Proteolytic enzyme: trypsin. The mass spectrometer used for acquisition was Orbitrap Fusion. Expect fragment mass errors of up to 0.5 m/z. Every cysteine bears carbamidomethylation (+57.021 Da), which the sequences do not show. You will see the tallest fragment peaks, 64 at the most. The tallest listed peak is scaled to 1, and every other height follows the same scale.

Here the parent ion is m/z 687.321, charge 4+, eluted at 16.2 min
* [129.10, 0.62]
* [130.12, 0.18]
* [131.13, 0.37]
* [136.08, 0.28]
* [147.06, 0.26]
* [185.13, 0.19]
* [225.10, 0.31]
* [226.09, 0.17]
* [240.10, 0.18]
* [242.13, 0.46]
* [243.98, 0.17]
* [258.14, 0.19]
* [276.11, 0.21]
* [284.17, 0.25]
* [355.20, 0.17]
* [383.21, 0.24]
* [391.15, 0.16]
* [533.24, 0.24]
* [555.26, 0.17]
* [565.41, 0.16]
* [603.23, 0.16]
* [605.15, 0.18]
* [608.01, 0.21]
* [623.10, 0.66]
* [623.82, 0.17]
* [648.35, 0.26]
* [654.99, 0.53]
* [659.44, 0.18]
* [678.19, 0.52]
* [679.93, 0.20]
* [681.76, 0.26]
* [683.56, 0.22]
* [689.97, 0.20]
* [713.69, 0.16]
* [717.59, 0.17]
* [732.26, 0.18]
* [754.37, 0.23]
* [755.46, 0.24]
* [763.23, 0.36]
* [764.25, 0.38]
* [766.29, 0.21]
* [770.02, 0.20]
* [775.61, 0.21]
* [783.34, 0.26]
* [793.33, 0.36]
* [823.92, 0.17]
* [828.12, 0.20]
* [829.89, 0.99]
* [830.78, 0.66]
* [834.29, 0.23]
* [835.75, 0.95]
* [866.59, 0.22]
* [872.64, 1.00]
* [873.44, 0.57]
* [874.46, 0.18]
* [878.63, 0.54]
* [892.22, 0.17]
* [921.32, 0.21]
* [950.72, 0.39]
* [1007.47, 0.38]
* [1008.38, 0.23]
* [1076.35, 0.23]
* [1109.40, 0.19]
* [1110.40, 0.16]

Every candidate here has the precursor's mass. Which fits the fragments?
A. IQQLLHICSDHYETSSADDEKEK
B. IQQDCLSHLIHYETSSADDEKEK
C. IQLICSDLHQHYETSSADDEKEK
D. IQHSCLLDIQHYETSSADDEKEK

Choice A (IQQLLHICSDHYETSSADDEKEK).

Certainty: confident
Annotation: 147.06 [y1]; 276.11 [y2]; 533.24 [y4]; 648.35 [y5]; 763.23 [y6]; 834.29 [y7]; 921.32 [y8]; 1109.40 [y10]; 555.26 [y10 2+]; 770.02 [y13 2+]; 950.72 [y16 2+]; 1007.47 [y17 2+]; 793.33 [y20 3+]; 835.75 [y21 3+]; 878.63 [y22 3+]; 242.13 [b2]; 129.10 [y1-H2O]; 258.14 [y2-H2O]; 225.10 [b2-NH3]; 1076.35 [y18 2+ or b9-NH3]; 136.08 [Imm-Y]; 1110.40 [y10 isotope]